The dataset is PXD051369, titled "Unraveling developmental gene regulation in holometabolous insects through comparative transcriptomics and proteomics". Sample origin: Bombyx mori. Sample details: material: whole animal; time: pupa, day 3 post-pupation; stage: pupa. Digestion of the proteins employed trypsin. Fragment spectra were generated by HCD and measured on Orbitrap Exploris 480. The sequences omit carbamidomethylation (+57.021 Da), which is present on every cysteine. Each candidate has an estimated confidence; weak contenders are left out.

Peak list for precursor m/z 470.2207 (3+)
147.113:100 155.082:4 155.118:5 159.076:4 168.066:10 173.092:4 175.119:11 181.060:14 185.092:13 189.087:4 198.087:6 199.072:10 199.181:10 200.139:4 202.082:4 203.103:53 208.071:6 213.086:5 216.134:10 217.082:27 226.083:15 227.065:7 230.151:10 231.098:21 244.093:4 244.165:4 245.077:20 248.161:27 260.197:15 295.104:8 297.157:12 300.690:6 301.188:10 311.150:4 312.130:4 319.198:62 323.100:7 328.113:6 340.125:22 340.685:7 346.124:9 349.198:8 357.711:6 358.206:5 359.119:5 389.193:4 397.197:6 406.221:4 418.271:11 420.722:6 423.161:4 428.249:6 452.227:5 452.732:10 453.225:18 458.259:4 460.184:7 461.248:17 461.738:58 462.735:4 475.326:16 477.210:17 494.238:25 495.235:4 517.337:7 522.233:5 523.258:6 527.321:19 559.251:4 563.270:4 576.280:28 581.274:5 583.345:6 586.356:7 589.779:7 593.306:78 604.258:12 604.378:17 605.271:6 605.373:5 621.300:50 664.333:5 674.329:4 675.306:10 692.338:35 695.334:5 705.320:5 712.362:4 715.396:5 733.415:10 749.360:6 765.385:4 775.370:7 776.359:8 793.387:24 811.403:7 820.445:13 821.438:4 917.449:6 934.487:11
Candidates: {"TEDENSEESKLK": "high, 99%"}
Precursor mass error: +2.6 ppm; Intensity explained: 24%; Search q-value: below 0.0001; Taxon: Bombyx mori; Neutral mass: 1407.640 Da; Order not fixed by the main ion series: T1-E2, S9-K10
Peak assignments: 147.113 [y(1)], 203.103 [a(2)], 213.086 [b(2)-H2O], 231.098 [b(2)], 260.197 [y(2)], 328.113 [b(3)-H2O], 346.124 [b(3)], 358.206 [y(6)-H2O(2+)], 359.119 [int DEN], 458.259 [int ESKL], 475.326 [y(4)], 523.258 [y(9)-H2O(2+)], 581.274 [y(10)-NH3(2+)], 586.356 [y(5)-H2O], 589.779 [y(10)(2+)], 715.396 [y(6)-H2O], 733.415 [y(6)], 820.445 [y(7)], 917.449 [y(8)-NH3], 934.487 [y(8)]